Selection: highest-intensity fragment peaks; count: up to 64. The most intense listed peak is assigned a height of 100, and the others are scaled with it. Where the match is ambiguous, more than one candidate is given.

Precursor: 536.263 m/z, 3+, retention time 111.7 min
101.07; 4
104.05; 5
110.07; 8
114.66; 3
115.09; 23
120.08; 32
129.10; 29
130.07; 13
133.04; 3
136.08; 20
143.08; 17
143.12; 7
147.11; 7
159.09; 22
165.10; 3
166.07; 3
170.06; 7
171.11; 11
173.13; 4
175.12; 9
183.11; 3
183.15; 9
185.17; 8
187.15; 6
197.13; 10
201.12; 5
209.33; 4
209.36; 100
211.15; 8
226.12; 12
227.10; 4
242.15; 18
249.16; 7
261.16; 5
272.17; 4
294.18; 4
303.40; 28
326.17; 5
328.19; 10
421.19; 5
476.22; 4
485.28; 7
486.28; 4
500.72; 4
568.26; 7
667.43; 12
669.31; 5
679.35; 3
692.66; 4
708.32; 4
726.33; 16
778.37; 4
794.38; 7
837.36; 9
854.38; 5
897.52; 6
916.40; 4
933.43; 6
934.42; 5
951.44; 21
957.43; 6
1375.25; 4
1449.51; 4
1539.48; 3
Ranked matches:
- AAVLDWPQGTFC(cam)NK 99%
Modified residues: carbamidomethylation on C12; Elemental formula: C72H107N19O21S; Source protein: Electron transfer flavoprotein subunit beta (Etfb, Q8MR58); Organism: Drosophila melanogaster; Observed mass: 1605.767 Da; Cleavage: one end was not made by the enzyme; Order not fixed by the main ion series: L4-W6
Interpreted peaks: 101.07 imm Q, 115.09 a2, 120.08 imm F, 129.10 y1-H2O, 133.04 imm C(cam), 143.08 b2, 147.11 y1, 159.09 imm W, 242.15 b3, 261.16 y2, 328.19 internal VLD, 421.19 y3, 476.22 y8²⁺, 568.26 y4, 669.31 y5, 708.32 y6-H2O, 726.33 y6, 837.36 y7-NH3, 854.38 y7, 933.43 y8-H2O, 934.42 y8-NH3, 951.44 y8

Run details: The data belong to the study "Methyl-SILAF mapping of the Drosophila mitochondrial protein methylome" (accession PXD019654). The analysed material came from Drosophila melanogaster. Proteolysis: trypsin. Fragmented using HCD.